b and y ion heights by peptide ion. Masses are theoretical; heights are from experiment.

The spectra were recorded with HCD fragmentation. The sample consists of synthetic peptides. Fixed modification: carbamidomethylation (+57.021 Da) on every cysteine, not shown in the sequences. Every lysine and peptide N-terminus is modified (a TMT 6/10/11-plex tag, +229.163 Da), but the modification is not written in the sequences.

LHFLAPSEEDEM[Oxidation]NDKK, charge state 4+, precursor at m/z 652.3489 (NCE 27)
240.6602 5 [b2++], 314.1944 50 [b3++], 343.2543 2 [b1], 367.2704 7 [y2++], 370.7365 54 [b4++],
376.2757 2 [y1], 406.2550 65 [b5++], 424.7839 2 [y3++], 454.7814 2 [b6++], 480.3132 22 [b2],
481.8054 5 [y4++], 498.2974 2 [b7++], 555.3231 5 [y5++], 562.8187 3 [b8++], 599.2977 100 [y11+++],
619.8444 9 [y6++], 622.9767 19 [y12+++], 627.3816 16 [b3], 677.3578 10 [y7++], 684.8535 2 [b10++],
733.5336 2 [y2], 740.4656 13 [b4], 741.8792 9 [y8++], 806.4005 7 [y9++], 811.5027 31 [b5],
849.9164 13 [y10++], 898.4429 49 [y11++], 933.9614 11 [y12++], 990.5034 2 [y13++]

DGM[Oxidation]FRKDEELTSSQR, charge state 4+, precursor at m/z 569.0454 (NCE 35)
175.1190 92 [y1], 289.6483 4 [y5++], 303.1775 9 [y2], 345.1971 45 [b1], 390.2096 13 [y3],
402.2186 17 [b2], 442.2410 100 [b7+++], 477.2416 47 [y4], 485.2552 36 [b8+++], 526.6197 11 [y11+++],
528.2693 28 [b9+++], 575.6425 38 [y12+++], 599.6466 9 [b11+++], 624.6543 9 [y13+++], 628.6573 11 [b12+++],
643.6614 15 [y14+++], 657.6680 13 [b13+++], 691.3734 51 [y6], 700.3542 30 [b14+++], 711.3753 19 [y10++],
820.4159 30 [y7], 949.4585 85 [y8], 1064.4855 9 [y9]

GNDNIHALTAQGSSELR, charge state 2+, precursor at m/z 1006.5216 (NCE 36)
175.1190 84 [y1], 288.2030 37 [y2], 516.2615 100 [b3], 532.7880 9 [b8++], 630.3044 85 [b4],
648.3311 22 [y6], 743.3885 51 [b5], 776.3897 14 [y7], 847.4268 20 [y8], 880.4474 44 [b6],
948.4745 32 [y9], 951.4846 32 [b7], 1061.5586 26 [y10], 1064.5686 13 [b8], 1132.5957 37 [y11],
1269.6545 34 [y12]

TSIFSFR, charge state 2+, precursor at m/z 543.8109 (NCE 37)
175.1190 100 [y1], 322.1874 11 [y2], 331.2179 22 [b1], 409.2194 9 [y3], 418.2499 39 [b2],
531.3340 87 [b3], 556.2878 13 [y4], 669.3719 10 [y5], 678.4024 71 [b4], 756.4039 35 [y6],
765.4344 75 [b5]

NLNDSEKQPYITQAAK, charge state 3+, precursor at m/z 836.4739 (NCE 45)
344.2131 100 [b1], 376.2757 90 [y1], 447.3128 52 [y2], 457.2972 32 [b2], 518.3500 48 [y3],
571.3401 23 [b3], 630.3535 29 [b7++], 646.4086 22 [y4], 686.3671 91 [b4], 694.3827 34 [b8++],
742.9091 6 [b9++], 747.4562 43 [y5], 773.3991 20 [b5], 824.4408 13 [b10++], 860.5403 14 [y6],
880.9828 2 [b11++], 902.4417 39 [b6], 1023.6036 5 [y7], 1120.6564 25 [y8], 1259.6996 7 [b7],
1387.7582 5 [b8]